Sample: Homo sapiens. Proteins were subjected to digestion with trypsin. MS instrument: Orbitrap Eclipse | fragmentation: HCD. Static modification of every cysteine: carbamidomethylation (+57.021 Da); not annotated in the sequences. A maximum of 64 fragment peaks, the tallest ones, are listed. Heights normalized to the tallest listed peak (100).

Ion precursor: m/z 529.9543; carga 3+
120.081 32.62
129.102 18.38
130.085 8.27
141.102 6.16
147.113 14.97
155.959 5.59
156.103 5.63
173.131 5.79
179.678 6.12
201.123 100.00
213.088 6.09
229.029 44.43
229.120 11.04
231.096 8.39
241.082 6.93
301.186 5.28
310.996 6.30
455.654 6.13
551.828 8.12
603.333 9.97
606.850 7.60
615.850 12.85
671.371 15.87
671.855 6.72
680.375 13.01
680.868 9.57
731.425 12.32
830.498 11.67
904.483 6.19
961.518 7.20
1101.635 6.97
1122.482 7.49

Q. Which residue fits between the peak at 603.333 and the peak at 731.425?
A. The residue matching the gap of 128.092 is lysine (K), residue mass 128.095.

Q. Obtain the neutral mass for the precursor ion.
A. 1586.841 Da, where the mass equals 3 times (m/z − 1.00728).

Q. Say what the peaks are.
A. a2 201.12 | y1-H2O 129.10 | y12-H2O(2+) 671.37 | y1 147.11 | y12(2+) 680.38 | y11(2+) 615.85 | y6 731.43 | y7 830.50 | b2 229.12 | y5 603.33 | y1-NH3 130.09 | y11-H2O(2+) 606.85 | y10 1101.64 | y12-NH3(2+) 671.86

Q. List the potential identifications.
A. {"DIEEASLVKVELDK": "99%"}

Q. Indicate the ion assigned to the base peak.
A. Assignment for m/z 201.123: a2, i.e. the first 2 residues (DI), charge 1+, minus CO.

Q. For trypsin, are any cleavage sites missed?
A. 1; cleavage was missed after K9.